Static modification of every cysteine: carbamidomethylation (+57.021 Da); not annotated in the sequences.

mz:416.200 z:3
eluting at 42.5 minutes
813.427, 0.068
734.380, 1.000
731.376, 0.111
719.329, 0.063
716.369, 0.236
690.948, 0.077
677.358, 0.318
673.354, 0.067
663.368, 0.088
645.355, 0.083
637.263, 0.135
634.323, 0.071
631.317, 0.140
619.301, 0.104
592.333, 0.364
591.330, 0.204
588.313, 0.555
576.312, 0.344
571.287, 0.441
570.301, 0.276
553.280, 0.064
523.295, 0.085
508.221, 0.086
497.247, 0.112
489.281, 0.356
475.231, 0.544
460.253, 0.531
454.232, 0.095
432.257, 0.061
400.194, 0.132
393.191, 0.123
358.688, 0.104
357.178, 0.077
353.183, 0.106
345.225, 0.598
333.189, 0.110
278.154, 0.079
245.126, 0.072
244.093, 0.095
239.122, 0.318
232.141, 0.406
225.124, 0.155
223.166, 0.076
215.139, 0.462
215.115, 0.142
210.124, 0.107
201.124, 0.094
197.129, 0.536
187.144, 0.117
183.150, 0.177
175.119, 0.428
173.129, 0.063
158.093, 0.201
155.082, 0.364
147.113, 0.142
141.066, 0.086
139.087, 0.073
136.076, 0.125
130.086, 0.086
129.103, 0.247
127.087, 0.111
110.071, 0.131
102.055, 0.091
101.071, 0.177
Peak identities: a_1+ at 101.071, Imm-E at 102.055, y_1-NH3+ at 158.093, y_1+ at 175.119, y_2-NH3+ at 245.126, y_3+ at 393.191, b_3+ at 400.194, b_4+ at 497.247, y_4+ at 508.221, y_5+ at 637.263
Best candidate: QRDPIEDMSR, good, 90%
Molecular formula: C49H83N17O19S
Calculated monoisotopic mass: 1245.5772 Da
Share of listed intensity explained: 12%
Cleavages seen: 6 of 9
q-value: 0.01
Observed mass: 1245.578 Da

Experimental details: Experimental condition: organism: Cuerna striata; material: spermatostyles (pooled from several males); extract: SDS-PAGE gel slice, in-gel tryptic digest; fraction: gel slice 4. Proteolytic enzyme: trypsin. Data acquired on Orbitrap Fusion Lumos.